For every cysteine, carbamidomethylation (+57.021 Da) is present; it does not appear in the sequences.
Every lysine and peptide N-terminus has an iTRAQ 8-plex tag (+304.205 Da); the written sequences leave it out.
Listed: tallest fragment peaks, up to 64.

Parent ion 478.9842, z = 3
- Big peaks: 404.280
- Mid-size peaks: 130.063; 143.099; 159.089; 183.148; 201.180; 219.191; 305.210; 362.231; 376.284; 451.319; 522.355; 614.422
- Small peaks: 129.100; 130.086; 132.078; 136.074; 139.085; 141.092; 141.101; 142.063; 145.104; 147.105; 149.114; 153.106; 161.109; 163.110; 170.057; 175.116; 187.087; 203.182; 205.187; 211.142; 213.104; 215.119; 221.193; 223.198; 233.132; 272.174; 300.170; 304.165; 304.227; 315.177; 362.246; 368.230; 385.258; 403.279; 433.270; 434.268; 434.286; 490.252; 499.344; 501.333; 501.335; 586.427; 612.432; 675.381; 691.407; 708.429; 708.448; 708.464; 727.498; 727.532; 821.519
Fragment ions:
mz,ion
451.319,y1
522.355,y2
708.429,y3
821.519,y4
404.280,b1
501.333,b2
614.422,b3
727.498,b4
434.286,y1-NH3
691.407,y3-NH3
376.284,a1
586.427,a3
183.148,PI-CO internal
211.142,PI internal
272.174,LW-CO internal
300.170,LW internal
159.089,immonium W
305.210,cleaved tag
Ranked matches:
* VPILWAK [99%]
Modifications: only the fixed ones | Molecular formula: C56[13C]14H115N15[15N]2O14 | Calculated mass: 1433.9220 Da | Precursor error: +6.1 ppm | Cleavages seen: 6 of 6 | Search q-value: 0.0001

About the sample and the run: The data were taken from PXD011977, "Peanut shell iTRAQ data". Sample organism: Arachis hypogaea. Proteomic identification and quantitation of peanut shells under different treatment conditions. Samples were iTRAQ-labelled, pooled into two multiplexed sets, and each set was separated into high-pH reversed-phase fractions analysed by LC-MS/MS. Protease used: trypsin. Source instrument: TripleTOF 5600.